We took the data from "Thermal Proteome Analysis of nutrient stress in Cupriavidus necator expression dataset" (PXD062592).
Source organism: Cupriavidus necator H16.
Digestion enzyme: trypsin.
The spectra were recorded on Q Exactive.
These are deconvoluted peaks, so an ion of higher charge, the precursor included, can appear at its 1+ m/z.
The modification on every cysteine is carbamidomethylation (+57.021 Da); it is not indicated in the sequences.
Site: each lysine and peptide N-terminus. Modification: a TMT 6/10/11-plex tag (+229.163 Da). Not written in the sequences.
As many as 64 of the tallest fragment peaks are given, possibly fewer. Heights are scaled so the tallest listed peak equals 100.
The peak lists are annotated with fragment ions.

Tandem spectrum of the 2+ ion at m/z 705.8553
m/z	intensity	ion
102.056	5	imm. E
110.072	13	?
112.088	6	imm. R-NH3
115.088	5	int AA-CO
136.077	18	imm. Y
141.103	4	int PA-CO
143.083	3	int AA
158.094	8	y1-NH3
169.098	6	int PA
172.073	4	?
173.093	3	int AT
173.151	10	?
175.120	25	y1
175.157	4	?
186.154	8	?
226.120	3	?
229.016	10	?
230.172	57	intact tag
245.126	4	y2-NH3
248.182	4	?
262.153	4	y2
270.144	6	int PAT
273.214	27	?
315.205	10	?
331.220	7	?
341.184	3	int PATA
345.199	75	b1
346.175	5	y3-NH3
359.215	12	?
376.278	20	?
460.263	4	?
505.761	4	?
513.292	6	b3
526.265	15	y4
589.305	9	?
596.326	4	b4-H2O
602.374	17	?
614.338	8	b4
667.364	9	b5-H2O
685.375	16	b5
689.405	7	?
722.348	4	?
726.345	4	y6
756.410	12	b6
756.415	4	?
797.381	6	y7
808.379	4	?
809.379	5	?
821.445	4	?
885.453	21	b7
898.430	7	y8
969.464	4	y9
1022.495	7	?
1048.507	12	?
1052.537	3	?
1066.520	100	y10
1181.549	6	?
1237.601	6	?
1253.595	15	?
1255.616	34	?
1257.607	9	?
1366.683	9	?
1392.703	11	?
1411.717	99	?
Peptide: DPATAAEYTSR
Confidence in the match: near certain, 99%
Modifications: only the fixed ones
Chemical formula: C57[13C]4H96N15[15N]O22
Calculated monoisotopic mass: 1409.6990 Da
Share of listed intensity explained: 53%
Backbone bonds with an ion: 9 of 10
Protein match: Malic enzyme (NADP) (maeB, Q0KCX7)
Position in protein: 69-79
Organism: Cupriavidus necator
Order not fixed by the main ion series: Y8-T9